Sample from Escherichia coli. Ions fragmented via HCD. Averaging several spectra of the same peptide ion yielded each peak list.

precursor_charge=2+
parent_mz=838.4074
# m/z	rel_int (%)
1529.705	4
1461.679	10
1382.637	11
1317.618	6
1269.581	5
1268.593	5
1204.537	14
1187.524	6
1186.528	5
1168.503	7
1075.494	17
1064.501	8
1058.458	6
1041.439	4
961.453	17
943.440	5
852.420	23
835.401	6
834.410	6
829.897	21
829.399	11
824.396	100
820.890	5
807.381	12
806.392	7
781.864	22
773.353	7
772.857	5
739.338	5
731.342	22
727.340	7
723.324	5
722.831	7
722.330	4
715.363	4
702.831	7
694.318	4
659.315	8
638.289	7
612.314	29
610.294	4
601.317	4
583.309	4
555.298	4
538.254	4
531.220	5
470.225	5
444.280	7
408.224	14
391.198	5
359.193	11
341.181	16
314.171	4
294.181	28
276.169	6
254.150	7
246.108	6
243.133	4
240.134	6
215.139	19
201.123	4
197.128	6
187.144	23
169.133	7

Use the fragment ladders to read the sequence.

The precursor is at m/z 838.4074, its charge is 2+, and its neutral mass is 1674.800 Da.

Starting from water plus a proton (19.018), the y series reads from the C-terminus:
y2 294.181: +275.163 = a gap, perhaps F + K
y3 408.224: +114.043 = N
y4 555.298: +147.074 = F
y5 612.314: +57.016 = G
y6 727.340: +115.026 = D
y7 824.396: +97.056 = P
y8 961.453: +137.057 = H
y9 1075.494: +114.041 = N
y10 1204.537: +129.043 = E
y11 1317.618: +113.081 = L/I
y13 1461.679: +144.061 = a gap, perhaps G + S
What is left from the last y ion to MH+: 214.13 = a gap, perhaps L/I + T

b series | from N-terminus | start H+ (1.007):
b2 215.139: +214.132 = a gap, perhaps L/I + T
b4 359.193: +144.054 = a gap, perhaps G + S
b6 601.317: +242.124 = a gap, perhaps E + L/I, or K + N
b7 715.363: +114.046 = N
b8 852.420: +137.057 = H
b10 1064.501: +212.081 = a gap, perhaps D + P
b12 1268.593: +204.092 = a gap, perhaps F + G
b13 1382.637: +114.044 = N
b14 1529.705: +147.068 = F
From the final b ion to the whole peptide (MH+ minus water): 128.09 = K

Sequence with mass gaps: <gap 214.132><gap 144.054>LENHPDGFNFK. Mass does not tell L from I, so L stands for either.

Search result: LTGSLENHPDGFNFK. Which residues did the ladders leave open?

214.132 Da is LT, whose residues add up to 214.132.
144.054 Da is GS, whose residues add up to 144.053.
The whole peptide comes to 1674.800 Da, against 1674.800 measured.

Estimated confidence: very strong, 99%
Ion assignments: 187.144 is a(2), 197.128 is b(2)-H2O, 201.123 is SL internal, 215.139 is b(2), 243.133 is LE internal, 246.108 is TGS internal, 254.150 is b(3)-H2O, 276.169 is y(2)-H2O, 294.181 is y(2), 341.181 is b(4)-H2O, 359.193 is b(4), 391.198 is y(3)-NH3, 408.224 is y(3), 531.220 is PDGFN internal, 538.254 is y(9)^2, 555.298 is y(4), 583.309 is b(6)-H2O, 601.317 is b(6), 612.314 is y(5), 659.315 is y(11)^2, 694.318 is y(12)-NH3^2, 702.831 is y(12)^2, 715.363 is b(7), 722.330 is y(13)-H2O^2, 722.831 is y(13)-NH3^2, 723.324 is y(13)-NH3^2 iso1, 727.340 is y(6), 731.342 is y(13)^2, 772.857 is y(14)-H2O^2, 773.353 is y(14)-NH3^2, 781.864 is y(14)^2, 824.396 is y(7), 829.399 is precursor-H2O^2, 829.897 is precursor-NH3^2, 834.410 is b(8)-H2O, 835.401 is b(8)-NH3, 852.420 is b(8), 943.440 is y(8)-H2O, 961.453 is y(8), 1064.501 is b(10), 1075.494 is y(9), 1186.528 is y(10)-H2O, 1187.524 is y(10)-H2O iso1, 1204.537 is y(10), 1268.593 is b(12), 1269.581 is b(12) iso1, 1317.618 is y(11), 1382.637 is b(13), 1461.679 is y(13), 1529.705 is b(14)